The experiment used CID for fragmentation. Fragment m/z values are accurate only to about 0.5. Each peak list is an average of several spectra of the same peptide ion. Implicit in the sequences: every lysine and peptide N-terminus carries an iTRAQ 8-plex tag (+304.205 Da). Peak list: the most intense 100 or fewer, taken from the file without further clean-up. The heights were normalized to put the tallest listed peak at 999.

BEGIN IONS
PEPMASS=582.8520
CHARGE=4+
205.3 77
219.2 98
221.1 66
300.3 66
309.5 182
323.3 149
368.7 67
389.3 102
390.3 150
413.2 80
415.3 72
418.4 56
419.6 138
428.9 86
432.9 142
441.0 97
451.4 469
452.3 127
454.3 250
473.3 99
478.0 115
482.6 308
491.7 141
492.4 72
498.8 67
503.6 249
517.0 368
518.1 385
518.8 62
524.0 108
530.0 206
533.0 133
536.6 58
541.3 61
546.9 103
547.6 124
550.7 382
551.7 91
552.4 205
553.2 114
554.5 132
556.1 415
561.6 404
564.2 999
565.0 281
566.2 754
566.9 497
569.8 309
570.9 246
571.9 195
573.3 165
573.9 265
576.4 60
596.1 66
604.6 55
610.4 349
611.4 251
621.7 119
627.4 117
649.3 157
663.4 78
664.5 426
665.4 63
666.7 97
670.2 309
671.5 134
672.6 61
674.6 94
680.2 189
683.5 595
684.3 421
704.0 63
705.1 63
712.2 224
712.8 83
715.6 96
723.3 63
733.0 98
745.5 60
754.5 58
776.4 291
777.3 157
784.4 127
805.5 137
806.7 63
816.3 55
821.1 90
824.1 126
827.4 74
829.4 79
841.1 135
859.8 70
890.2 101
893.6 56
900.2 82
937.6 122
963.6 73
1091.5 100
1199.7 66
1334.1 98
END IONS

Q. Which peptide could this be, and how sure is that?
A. VIFLEGFDIPLMVVK
Estimated confidence: very strong, 99%
Not ruled out: none in contention

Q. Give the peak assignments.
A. 451.4 [y1], 452.3 [y1 M+1], 546.9 [b7-H2O 2+], 550.7 [y2], 551.7 [y2 M+1], 552.4 [y7 2+], 556.1 [b7 2+], 604.6 [b8-H2O 2+], 649.3 [y3], 664.5 [b3], 665.4 [b3 M+1], 670.2 [b9 2+], 683.5 [y9 2+], 712.2 [y10 2+], 776.4 [y11 2+], 890.2 [b13 2+], 893.6 [y5], 963.6 [b6]

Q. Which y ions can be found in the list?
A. y1, y2, y3, y5, y7, y9, y10 and y11.

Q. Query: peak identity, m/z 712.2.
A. Peak at m/z 712.2, assigned y10 2+: the last 10 residues (GFDIPLMVVK), charge 2+.

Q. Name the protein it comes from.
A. Arginine--tRNA ligase, chloroplastic/mitochondrial (EMB1027, O23247), residues 353 to 367.